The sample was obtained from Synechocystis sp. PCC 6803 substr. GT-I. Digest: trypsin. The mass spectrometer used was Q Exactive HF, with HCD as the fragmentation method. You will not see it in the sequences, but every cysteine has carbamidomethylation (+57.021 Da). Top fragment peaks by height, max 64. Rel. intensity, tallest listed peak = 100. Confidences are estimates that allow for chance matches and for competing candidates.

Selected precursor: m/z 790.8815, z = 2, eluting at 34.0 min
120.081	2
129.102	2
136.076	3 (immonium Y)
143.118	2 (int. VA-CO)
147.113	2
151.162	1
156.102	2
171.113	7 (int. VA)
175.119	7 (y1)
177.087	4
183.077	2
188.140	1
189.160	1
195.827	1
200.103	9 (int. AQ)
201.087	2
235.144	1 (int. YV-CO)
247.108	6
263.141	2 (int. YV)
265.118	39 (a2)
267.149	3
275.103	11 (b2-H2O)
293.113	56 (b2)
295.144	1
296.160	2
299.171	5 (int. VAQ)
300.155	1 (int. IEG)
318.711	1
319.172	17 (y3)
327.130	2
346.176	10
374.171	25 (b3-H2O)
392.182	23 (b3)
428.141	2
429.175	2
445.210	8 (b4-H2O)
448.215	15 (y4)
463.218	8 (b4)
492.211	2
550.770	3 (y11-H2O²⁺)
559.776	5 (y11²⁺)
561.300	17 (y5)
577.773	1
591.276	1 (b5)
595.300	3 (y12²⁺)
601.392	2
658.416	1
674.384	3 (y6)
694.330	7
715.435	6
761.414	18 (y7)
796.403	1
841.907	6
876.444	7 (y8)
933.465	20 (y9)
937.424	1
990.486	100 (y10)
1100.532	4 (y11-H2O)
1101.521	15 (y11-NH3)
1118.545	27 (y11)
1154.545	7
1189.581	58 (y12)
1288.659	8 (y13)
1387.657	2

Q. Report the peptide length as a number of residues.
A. The peptide has 15 residues.

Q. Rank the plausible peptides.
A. EYVAQGGDSIIEGSR 99%

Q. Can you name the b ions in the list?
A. b2, b3, b4 and b5.

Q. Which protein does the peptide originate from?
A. Sll0242 protein (sll0242, P73896), residues 634 to 648.

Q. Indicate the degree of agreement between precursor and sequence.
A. Theoretical m/z = 790.8812, thus error = +0.4 ppm.

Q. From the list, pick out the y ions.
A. y1, y3, y4, y5, y6, y7, y8, y9, y10, y11, y12 and y13.